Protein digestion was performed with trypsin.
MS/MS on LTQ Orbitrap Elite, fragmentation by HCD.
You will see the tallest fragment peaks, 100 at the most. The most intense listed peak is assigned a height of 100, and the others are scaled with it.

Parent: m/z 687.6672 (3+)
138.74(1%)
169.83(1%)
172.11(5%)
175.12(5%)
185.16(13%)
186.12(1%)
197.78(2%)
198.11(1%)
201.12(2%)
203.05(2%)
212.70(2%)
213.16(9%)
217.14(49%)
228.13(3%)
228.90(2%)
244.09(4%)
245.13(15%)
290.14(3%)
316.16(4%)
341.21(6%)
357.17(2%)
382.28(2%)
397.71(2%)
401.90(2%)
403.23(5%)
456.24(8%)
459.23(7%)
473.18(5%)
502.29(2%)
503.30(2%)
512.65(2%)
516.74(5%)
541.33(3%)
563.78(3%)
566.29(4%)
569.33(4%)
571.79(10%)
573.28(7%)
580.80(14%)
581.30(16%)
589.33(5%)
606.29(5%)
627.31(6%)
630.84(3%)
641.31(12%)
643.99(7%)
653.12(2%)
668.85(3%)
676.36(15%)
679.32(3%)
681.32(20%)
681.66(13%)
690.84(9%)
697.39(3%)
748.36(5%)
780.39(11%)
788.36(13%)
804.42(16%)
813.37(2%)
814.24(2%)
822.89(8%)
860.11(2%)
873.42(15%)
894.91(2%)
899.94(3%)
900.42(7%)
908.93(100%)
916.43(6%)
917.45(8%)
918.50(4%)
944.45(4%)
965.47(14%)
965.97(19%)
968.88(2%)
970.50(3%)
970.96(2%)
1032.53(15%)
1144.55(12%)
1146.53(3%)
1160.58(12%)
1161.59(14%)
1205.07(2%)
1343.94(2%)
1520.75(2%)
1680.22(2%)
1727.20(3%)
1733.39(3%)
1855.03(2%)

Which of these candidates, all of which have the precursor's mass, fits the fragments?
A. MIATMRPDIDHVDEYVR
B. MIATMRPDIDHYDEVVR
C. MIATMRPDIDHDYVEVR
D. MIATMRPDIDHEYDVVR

It is A, MIATMRPDIDHVDEYVR.

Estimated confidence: high, 99%
Peak assignments: 175.12 [y1] | 217.14 [a2] | 245.13 [b2] | 316.16 [b3] | 459.23 [y7(2+)] | 516.74 [y8(2+)] | 563.78 [b10-18(2+)] | 566.29 [y4] | 573.28 [y9(2+)] | 606.29 [y15(3+)] | 641.31 [b11(2+)] | 643.99 [y16(3+)] | 679.32 [y11(2+)] | 681.32 [y5] | 681.66 [precursor-18(3+)] | 690.84 [b12(2+)] | 748.36 [b13(2+)] | 780.39 [y6] | 822.89 [y13(2+)] | 873.42 [y14(2+)] | 899.94 [y15-18(2+)] | 900.42 [y7-17] | 908.93 [y15(2+)] | 916.43 [b8] | 917.45 [y7] | 965.47 [y16(2+)] | 965.97 [y16(2+) isotope] | 1144.55 [b10]